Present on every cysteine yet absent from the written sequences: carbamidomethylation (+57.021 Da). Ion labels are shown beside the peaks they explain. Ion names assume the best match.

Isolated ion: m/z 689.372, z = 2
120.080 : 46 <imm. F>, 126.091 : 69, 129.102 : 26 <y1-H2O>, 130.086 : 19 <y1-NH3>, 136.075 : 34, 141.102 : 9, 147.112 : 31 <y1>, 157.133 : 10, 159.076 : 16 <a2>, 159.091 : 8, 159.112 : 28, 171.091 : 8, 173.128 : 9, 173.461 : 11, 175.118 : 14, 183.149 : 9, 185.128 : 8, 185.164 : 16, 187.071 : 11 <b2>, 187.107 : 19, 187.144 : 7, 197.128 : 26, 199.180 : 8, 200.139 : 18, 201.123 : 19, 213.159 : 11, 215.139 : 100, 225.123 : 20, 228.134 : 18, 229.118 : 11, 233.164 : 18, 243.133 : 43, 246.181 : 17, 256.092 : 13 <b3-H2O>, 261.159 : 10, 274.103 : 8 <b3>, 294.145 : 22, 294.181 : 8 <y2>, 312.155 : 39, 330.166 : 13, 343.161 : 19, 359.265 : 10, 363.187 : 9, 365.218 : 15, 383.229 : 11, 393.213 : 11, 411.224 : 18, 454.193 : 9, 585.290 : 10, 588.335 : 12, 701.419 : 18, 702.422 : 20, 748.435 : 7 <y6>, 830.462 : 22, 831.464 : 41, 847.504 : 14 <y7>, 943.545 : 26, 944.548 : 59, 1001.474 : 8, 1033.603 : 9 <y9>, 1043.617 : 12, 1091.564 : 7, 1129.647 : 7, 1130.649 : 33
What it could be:
* DASASVVLNNLFK | confident
Modifications: none
Elemental formula: C61H100N16O20
Calculated mass: 1376.7300 Da
Share of listed intensity explained: 17%
Observed mass: 1376.729 Da
Stretches of unproven order: D1-A2, S5-V6, L8-L11

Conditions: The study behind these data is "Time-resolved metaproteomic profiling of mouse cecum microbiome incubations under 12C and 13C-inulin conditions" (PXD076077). Mouse cecal microbial communities were incubated anaerobically in diluted medium with inulin, either unlabeled or uniformly 13C-labeled, to trace substrate assimilation into proteins by proteomic stable isotope probing. Samples were taken over a 24-hour time course (0–24 h) with biological replicates and analysed by label-free metaproteomics. Digested with trypsin. MS2 spectra: HCD, acquired on Orbitrap Fusion.